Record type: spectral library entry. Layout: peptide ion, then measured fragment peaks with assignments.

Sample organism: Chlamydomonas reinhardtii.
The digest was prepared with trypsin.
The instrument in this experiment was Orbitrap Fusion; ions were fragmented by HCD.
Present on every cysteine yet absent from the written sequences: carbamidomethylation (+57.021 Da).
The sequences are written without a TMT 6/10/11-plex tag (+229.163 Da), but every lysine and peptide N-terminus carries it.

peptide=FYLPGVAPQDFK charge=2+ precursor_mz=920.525
(1187.664,100)(y9)  (653.387,95)(b3)  (540.303,79)(b2)
(863.483,74)(y5)  (523.344,50)(y2)  (377.238,36)(b1)
(934.521,34)(y6)  (230.170,32)(intact tag)  (977.566,26)(b7)
(906.531,22)(b6)  (625.393,20)(a3)  (512.308,13)(a2)
(376.277,13)(y1)  (807.462,13)(b5)  (349.244,11)(a1)
(1300.750,10)(y10)  (1090.613,10)(y8)  (1317.708,10)(b10)
(878.534,10)(a6)  (638.373,9)(y3)  (1033.583,7)(y7)
(1463.810,6)(y11)  (665.327,5)  (594.333,5)(y9 2+)
(1030.527,5)  (706.352,4)  (1186.650,4)
(912.020,4)(precursor-NH3 2+)  (539.310,4)  (173.470,4)
(325.188,4)(int(PGVA))  (1170.642,3)(y9-NH3)  (102.278,3)
(102.334,3)  (254.150,3)(int(PGV))  (131.959,3)
(176.159,3)  (1169.647,3)(y9-H2O)  (302.135,3)
(341.145,2)(int(PQD))
Confidence: 0.99

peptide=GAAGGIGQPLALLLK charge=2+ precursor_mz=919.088
(841.473,100)(b8)  (996.706,90)(y7)  (173.471,45)
(376.276,41)(y1)  (230.170,39)(intact tag)  (656.393,32)(b6)
(1181.777,30)(y9)  (1122.650,30)(b11)  (1680.064,28)
(602.450,27)(y3)  (1235.738,26)(b12)  (489.364,26)(y2)
(575.862,24)  (713.412,23)(b7)  (910.586,21)(precursor-NH3 2+)
(715.530,20)(y4)  (1348.809,20)(b13)  (543.310,18)(b5)
(1681.047,18)  (628.401,16)(a6)  (813.477,16)(a8)
(102.118,15)  (910.077,15)(precursor-H2O 2+)  (1051.607,14)(b10)
(282.181,14)(int(PLA))  (486.287,14)(b4)  (358.228,13)(b2)
(429.269,13)(b3)  (1461.917,12)(b14)  (786.571,11)(y5)
(730.439,11)  (1408.927,10)(y12)  (1123.674,9)
(102.175,9)  (1480.945,8)  (1788.580,8)
(470.654,8)  (526.305,8)  (1294.878,8)(y10)
(287.189,8)(b1)
Confidence: 0.99